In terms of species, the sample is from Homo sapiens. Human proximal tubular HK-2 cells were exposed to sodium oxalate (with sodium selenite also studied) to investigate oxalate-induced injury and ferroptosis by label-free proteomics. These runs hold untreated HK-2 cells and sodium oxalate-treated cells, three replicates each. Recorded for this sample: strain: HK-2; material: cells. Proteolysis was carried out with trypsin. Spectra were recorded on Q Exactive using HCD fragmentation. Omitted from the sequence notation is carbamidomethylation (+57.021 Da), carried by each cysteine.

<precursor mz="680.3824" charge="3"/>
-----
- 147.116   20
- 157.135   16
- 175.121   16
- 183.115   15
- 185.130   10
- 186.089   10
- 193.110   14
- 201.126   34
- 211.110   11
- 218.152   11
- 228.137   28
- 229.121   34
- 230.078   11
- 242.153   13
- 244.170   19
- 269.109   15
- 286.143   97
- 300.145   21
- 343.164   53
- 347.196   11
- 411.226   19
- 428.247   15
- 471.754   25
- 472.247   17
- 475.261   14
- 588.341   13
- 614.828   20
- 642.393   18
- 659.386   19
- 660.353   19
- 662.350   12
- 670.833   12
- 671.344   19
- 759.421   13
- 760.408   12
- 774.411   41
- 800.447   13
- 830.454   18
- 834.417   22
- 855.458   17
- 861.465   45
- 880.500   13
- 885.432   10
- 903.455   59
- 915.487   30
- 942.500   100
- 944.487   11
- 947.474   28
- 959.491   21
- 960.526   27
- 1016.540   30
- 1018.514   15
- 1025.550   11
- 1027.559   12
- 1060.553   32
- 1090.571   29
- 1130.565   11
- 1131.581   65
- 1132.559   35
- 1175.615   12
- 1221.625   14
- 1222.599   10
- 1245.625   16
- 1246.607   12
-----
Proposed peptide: SPSSKPSLAVAVDSAPEVAVK
Est. probability: 90%
Modified residues: none
Formula: C89H151N23O31
Error: +15.1 ppm
Backbone bonds with an ion: 7 of 20
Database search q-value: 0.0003
Organism: Homo sapiens
Ion assignments:
mz,ion
147.116,y1
642.393,y6
800.447,y8
915.487,y9
671.344,b7
855.458,b9
1025.550,b11
1221.625,b13-H2O